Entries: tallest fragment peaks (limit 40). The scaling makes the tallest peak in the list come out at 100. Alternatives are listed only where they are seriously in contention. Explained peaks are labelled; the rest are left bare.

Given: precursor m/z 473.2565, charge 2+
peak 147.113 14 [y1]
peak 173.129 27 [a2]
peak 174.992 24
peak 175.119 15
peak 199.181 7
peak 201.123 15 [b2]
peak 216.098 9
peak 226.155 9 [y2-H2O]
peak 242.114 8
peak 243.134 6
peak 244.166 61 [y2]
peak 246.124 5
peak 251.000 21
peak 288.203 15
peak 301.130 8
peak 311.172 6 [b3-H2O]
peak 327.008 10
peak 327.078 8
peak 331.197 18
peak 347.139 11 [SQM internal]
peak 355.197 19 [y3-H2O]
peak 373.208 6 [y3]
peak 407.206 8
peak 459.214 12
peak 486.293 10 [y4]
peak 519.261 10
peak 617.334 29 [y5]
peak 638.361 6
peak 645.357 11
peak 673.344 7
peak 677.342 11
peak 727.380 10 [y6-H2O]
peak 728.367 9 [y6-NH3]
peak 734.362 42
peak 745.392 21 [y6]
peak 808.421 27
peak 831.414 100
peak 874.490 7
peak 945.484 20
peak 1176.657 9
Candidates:
* ISQMIEPK, 0.99
Modified residues: none; Calculated monoisotopic mass: 944.5001 Da; Error: -1.7 ppm; Intensity explained: 37%; Source protein: E3 ubiquitin-protein ligase DZIP3 (Dzip3, Q7TPV2); Order not shown by the fragments: I1-S2

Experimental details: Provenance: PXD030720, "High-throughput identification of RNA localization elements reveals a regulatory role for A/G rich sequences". Organism: Mus musculus. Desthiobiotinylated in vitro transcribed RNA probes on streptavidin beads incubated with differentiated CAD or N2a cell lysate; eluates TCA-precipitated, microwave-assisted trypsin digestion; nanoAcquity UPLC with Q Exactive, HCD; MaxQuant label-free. The sample: material: RNA pull-down eluate from differentiated neuronal cell lysate; extract: desthiobiotinylated RNA affinity purification. The enzyme used for digestion was trypsin. The instrument used was Q Exactive HF. Peaks come from MaxQuant's processed lists, in which most multiply charged fragments are given as 1+.